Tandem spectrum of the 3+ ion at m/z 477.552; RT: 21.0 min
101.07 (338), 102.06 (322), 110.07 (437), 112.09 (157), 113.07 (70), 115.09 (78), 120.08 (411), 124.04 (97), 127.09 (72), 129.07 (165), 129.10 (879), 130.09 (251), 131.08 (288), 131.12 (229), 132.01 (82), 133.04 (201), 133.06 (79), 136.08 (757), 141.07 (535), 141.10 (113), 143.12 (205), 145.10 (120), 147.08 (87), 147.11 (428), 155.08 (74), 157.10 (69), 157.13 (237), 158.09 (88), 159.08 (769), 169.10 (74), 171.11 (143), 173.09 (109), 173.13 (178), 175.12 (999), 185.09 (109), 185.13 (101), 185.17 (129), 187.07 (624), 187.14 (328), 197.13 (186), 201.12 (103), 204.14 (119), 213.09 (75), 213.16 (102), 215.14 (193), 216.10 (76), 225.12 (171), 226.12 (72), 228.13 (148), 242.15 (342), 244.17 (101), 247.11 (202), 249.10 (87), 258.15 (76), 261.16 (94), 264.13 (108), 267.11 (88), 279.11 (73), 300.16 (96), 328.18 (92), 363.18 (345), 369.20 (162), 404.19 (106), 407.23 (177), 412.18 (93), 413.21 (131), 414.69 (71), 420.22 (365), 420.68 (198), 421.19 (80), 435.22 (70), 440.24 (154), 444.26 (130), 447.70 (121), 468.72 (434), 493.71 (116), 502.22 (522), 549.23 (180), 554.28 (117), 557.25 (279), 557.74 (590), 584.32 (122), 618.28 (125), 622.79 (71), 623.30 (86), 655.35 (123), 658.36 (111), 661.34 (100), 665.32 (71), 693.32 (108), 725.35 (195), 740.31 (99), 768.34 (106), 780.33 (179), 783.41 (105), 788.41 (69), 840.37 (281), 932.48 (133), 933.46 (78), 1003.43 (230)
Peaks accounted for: 175.12 = y1 | 369.20 = y2 | 440.24 = y3 | 554.28 = y4 | 725.35 = y6 | 363.18 = y6²⁺ | 840.37 = y7 | 1003.43 = y8 | 502.22 = y8²⁺ | 622.79 = y10²⁺ | 187.07 = b2 | 300.16 = b3 | 158.09 = y1-NH3 | 412.18 = y7-NH3²⁺ | 493.71 = y8-NH3²⁺ | 557.25 = y9-H2O²⁺ | 557.74 = y9-NH3²⁺ | 159.08 = a2 | 101.07 = immonium Q | 102.06 = immonium E | 110.07 = immonium H | 112.09 = immonium R-NH3 | 136.08 = immonium Y | 623.30 = y10²⁺+i
Call: GELQYDGNNAH[Carbamidomethyl]R [0.90]
Mods: carbamidomethylation on H11
Bonds covered: 9 of 11
Measured neutral mass: 1429.634 Da

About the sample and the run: Sample: Giardia lamblia ATCC 50803. Recorded for this sample: material: trophozoite cells; medium: TYI-S-33; strain: WB-C6; genotype: parental, metronidazole sensitive. Digested with trypsin. The peptide ions were fragmented by HCD; the mass spectrometer was Q Exactive Plus.